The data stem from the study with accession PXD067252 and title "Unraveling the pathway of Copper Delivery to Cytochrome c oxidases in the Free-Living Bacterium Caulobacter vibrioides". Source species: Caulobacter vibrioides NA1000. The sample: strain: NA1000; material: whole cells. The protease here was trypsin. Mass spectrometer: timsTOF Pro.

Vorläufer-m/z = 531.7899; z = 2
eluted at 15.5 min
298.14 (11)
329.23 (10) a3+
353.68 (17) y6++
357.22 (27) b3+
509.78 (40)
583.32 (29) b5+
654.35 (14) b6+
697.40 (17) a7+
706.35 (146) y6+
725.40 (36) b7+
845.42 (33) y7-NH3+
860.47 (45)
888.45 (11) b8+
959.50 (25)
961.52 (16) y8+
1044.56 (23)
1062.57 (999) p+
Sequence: TVRPEAAYR (confidence 0.99)
Modified residues: none; Molecular formula: C46H75N15O14; Monoisotopic mass: 1061.5618 Da; Cleavages seen: 6 of 8; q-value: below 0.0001; Observed mass: 1061.565 Da